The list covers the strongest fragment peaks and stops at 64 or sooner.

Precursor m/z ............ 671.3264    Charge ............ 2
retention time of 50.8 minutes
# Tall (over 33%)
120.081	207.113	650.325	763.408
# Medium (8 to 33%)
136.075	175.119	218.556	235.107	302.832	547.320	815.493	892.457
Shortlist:
  SFNTELCTLGTR (confidence 0.99)
Modifications: none | Calculated monoisotopic mass: 1340.6395 Da | Bonds covered: 6 of 11 | Neutral mass: 1340.638 Da | Residues whose order the peaks leave open: S1-F2, N3-T4, T8-T11
Annotation: 120.081 [imm(F)], 175.119 [y1], 207.113 [a2], 235.107 [b2], 547.320 [y5], 650.325 [y6], 763.408 [y7], 892.457 [y8]

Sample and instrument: Protease used: trypsin. Measurements were performed with Q Exactive HF as the instrument.